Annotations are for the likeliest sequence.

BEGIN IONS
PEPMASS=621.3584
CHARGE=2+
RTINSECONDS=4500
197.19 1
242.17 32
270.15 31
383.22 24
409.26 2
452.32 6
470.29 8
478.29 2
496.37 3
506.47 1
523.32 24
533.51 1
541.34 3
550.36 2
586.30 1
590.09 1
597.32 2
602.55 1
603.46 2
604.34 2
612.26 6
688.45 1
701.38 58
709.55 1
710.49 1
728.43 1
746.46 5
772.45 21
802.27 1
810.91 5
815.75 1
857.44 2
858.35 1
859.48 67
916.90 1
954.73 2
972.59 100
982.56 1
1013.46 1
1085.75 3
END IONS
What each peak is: y6 (604.34) | y7 (701.38) | y8 (772.45) | y9 (859.48) | y10 (972.59) | y11 (1085.75) | b2 (270.15) | b3 (383.22) | b4 (470.29) | b5 (541.34) | b10 (982.56) | b4-H2O (452.32) | b5-H2O (523.32) | a2 (242.17) | precursor-H2O^2+ (612.26)
Candidate peptides:
1. [Carbamidomethyl]-VLISAPATGDLK (favoured)

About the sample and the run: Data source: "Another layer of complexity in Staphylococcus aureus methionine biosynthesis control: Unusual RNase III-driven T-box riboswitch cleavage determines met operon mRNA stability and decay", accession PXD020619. The sample under study is from Staphylococcus aureus subsp. aureus str. Newman. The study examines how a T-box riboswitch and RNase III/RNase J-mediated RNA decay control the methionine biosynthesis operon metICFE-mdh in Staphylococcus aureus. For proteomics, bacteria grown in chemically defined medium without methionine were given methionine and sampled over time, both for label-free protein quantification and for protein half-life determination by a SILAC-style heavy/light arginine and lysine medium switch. Sample conditions: strain: Newman; material: cells; medium: chemically defined medium without methionine; treatment: methionine addition after methionine deprivation; dose: 10 mM methionine; time: 240 min after methionine addition; method: Orbitrap Elite, label-free. Digestion enzyme: trypsin. Fragmentation technique: CID. MS2 resolution: low (0.5 m/z tolerance).